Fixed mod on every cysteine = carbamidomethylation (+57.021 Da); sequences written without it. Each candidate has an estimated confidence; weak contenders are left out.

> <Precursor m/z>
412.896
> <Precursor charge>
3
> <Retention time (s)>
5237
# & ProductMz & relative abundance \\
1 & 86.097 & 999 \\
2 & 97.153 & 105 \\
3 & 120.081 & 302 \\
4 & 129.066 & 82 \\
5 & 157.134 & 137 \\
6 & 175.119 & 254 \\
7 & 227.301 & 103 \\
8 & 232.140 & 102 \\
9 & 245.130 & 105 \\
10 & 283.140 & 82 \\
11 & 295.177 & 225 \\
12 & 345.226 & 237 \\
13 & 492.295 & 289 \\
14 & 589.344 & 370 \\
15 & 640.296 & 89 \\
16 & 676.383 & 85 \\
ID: AGATFISPFIGR (confidence 99%)
Theoretical neutral mass: 1235.6663 Da
Explained intensity: 88%
Backbone bonds with an ion: 7 of 11
Protein match: Probable transaldolase (tal, A1B4Z2)
Organism: Paracoccus denitrificans
Observed mass: 1235.666 Da
Stretches of unproven order: A1-G2, A3-I6
Assignments:
y1 +R	175.119
y2 +G	232.140
y3 +I	345.226
y4 +F	492.295
y5 +P	589.344
y5 2+	295.177
y6 +S	676.383
b2 +AG	129.066
b4-H2O	283.140
internal PF	245.130
immonium L/I	86.097
immonium F	120.081

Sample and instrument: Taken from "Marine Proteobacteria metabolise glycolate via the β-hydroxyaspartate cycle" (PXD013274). Derived from Paracoccus denitrificans PD1222. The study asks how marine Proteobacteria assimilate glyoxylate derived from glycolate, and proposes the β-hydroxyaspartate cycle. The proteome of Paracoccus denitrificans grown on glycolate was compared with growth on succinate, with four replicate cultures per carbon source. Recorded for this sample: strain: PD1222; material: cells; time: mid-exponential phase; extract: SDS lysate, tryptic peptides (SP3). The digest was prepared with trypsin. Data were collected on Q Exactive.